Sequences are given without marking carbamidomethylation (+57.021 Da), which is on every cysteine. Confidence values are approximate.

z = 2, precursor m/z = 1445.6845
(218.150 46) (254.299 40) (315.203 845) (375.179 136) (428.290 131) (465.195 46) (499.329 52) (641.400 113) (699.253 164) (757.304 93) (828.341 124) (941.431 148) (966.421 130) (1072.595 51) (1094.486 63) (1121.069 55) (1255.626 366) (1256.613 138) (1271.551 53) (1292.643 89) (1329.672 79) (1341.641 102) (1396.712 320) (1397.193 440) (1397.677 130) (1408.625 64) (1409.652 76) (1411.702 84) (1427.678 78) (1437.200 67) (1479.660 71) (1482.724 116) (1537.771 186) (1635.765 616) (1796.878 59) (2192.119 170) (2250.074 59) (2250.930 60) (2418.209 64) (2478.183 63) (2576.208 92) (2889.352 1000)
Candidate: HAPS(ph)PEPAVQGTGVAGVPEESGDAAAIPAK
Probability: 90%
Competing matches: -
PTMs: phosphorylation on S4
Formula: C121H193N34O46P
Monoisotopic mass: 2889.3546 Da
From protein: Uracil-DNA glycosylase (UNG, P13051)
Protein's organism: Homo sapiens
What each peak is:
- y2, 218.150
- y3, 315.203
- y4, 428.290
- y5, 499.329
- y7, 641.400
- y13, 1255.626
- y15, 1411.702
- y16, 1482.724
- y20, 1796.878
- y24, 2192.119
- y26, 2418.209
- y28^2, 1341.641
- b6, 699.253
- b9, 966.421
- b10, 1094.486
- b14, 1408.625
- b15, 1479.660
- b17, 1635.765
- b27, 2576.208
- y28-H3PO4^2, 1292.643
- b4-H3PO4, 375.179
- b17-H3PO4, 1537.771
- b27-H3PO4, 2478.183
- precursor-H3PO4^2, 1396.712

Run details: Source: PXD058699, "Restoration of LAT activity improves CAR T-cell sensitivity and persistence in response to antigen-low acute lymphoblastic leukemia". Organism: Homo sapiens. enzyme=trypsin. MS used: Q Exactive HF-X. Multiply charged fragments may be listed at their singly charged m/z, since the data were charge-deconvoluted.